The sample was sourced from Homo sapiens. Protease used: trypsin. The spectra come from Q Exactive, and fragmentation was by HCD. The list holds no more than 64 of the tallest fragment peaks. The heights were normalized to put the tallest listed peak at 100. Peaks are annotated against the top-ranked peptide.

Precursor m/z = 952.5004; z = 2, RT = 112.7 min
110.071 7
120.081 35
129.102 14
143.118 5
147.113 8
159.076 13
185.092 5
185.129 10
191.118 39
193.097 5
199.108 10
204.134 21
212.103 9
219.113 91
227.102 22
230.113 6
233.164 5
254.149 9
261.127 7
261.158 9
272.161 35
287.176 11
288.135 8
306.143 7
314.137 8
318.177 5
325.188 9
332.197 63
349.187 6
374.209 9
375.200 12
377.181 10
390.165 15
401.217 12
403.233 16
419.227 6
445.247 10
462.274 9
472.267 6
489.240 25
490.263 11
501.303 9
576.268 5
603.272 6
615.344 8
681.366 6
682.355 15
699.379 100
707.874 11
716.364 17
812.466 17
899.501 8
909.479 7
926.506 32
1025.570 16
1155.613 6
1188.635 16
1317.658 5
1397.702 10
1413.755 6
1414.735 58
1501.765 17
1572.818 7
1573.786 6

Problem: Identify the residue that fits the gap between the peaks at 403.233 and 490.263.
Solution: Difference 87.030, in line with serine (S) (residue mass 87.032).

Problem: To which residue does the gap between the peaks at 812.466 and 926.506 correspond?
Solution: They sit 114.040 apart, and that matches asparagine (N) (residue mass 114.043).

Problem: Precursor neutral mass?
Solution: A neutral mass of 1902.986 Da follows from (m/z − 1.00728) × 2.

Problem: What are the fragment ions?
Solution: y1+ 147.113, y2+ 204.134, y3+ 318.177, y4+ 375.200, y5+ 489.240, y7+ 699.379, y8+ 812.466, y9+ 926.506, y10+ 1025.570, y11+ 1188.635, y13+ 1414.735, y13++ 707.874, y14+ 1501.765, y15+ 1572.818, b2+ 219.113, b3+ 332.197, b4+ 403.233, b5+ 490.263, b7+ 716.364, y1-H2O+ 129.102, y7-NH3+ 682.355, y9-NH3+ 909.479, y13-NH3+ 1397.702, a2+ 191.118, a5+ 462.274, int AS 159.076, int SP 185.092, int LA 185.129, int PE-CO 199.108, int PE 227.102, int FL-CO 233.164, int LAS-H2O 254.149, int FL 261.158, int LAS 272.161, int SPE 314.137, int NLP 325.188, int YVN 377.181, int PEY 390.165, int FLAS 419.227, F immonium 120.081

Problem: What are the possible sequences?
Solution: AFLASPEYVNLPINGNGK
Estimated confidence: 99%

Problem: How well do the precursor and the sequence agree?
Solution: Calc. m/z 952.4993, error +1.2 ppm.